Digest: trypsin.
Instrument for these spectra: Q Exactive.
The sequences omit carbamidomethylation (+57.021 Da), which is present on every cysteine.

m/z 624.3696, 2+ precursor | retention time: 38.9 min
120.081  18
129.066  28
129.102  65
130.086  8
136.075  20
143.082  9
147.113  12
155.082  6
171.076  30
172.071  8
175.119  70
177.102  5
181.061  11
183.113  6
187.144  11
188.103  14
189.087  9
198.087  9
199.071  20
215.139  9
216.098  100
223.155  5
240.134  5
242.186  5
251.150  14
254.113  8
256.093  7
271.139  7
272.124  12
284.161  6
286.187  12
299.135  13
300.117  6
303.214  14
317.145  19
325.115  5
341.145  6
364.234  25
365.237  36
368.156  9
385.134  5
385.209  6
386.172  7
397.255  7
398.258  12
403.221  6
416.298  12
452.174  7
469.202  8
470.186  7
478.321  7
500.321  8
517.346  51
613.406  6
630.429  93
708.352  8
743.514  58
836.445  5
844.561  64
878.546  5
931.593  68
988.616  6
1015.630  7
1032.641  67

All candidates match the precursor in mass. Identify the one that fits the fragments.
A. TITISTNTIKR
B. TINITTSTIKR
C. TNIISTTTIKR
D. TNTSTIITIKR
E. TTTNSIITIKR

(D)

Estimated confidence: near certain
Interpreted peaks: 171.076: internal TS-18 | 175.119: y1 | 187.144: internal TI-28 | 188.103: a2 | 189.087: internal TS | 198.087: b2-18 | 199.071: b2-17 | 215.139: internal TI | 216.098: b2 | 242.186: internal IK | 286.187: y2-17 | 299.135: b3-18 | 300.117: b3-17 | 303.214: y2 | 317.145: b3 | 403.221: internal TSTI | 416.298: y3 | 500.321: y4-17 | 517.346: y4 | 613.406: y5-17 | 630.429: y5 | 743.514: y6 | 844.561: y7 | 931.593: y8 | 1032.641: y9